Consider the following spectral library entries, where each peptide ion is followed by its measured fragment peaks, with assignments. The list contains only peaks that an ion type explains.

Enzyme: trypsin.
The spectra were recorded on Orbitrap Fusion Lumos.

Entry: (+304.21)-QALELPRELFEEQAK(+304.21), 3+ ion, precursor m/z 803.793
- 746.437 100 <b4>
- 433.274 88 <b1>
- 451.320 87 <y1>
- 859.521 84 <b5>
- 989.548 81 <y14++ isotope>
- 832.469 57 <y11++>
- 989.045 54 <y14++>
- 522.358 50 <y2>
- 504.309 42 <b2>
- 945.015 38 <y13-NH3++>
- 617.394 37 <b3>
- 650.415 35 <y3>
- 880.982 34 <b12++ isotope>
- 305.215 32 <tag ion>
- 779.461 31 <y4>
- 815.962 29 <b11++>
- 798.118 27 <parent-NH3+++>
- 980.033 27 <b14++>
- 944.508 27 <b13++>
- 880.478 26 <b12++>
- 953.533 26 <y13++>
- 908.501 22 <y5>
- 1760.945 21 <b12 isotope>
- 1055.571 19 <y6>
- 405.279 18 <a1>
- 776.429 17 <y10++ isotope>
- 1759.939 15 <b12>
- 775.929 14 <y10++>
- 633.386 14 <y3-NH3>
- 1959.048 13 <b14>
- 1550.863 11 <y10>
- 1888.013 11 <b13>
- 1630.916 11 <b11>
- 589.399 10 <a3>
- 1224.692 10 <b8-NH3>
- 556.841 9 <b7++>
- 612.848 9 <b8-NH3++>
- 1337.764 8 <b9-NH3>
- 677.906 7 <b9++>
Assignment confidence: 99%

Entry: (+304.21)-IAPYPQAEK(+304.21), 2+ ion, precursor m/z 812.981
- 418.299 100 <b1>
- 876.510 91 <y5>
- 489.336 90 <b2>
- 390.304 38 <a1>
- 749.451 36 <b4>
- 451.320 33 <y1>
- 1136.626 28 <y7>
- 305.214 27 <tag ion>
- 651.401 27 <y3>
- 580.362 17 <y2>
- 721.458 16 <a4>
- 1207.664 16 <y8>
- 1039.574 8 <y6>
- 226.119 7 <int. PQ>
- 438.759 7 <y5++>
- 586.388 6 <b3>
- 779.458 5 <y4>
- 461.338 5 <a2>
- 426.199 5 <int. PQAE>
- 297.155 5 <int. PQA>
- 974.566 4 <b6>
- 1174.651 4 <b8>
- 557.271 3 <int. PYPQA>
- 233.128 3 <int. PY-CO>
- 804.472 3 <parent-NH3++>
- 1045.596 3 <b7>
- 261.123 2 <int. PY>
- 562.357 2 <y2-H2O>
- 686.315 2 <int. PYPQAE>
- 332.160 1 <int. APY>
- 381.227 1 <y4-H2O++>
- 358.176 1 <int. PYP>
Assignment confidence: 99%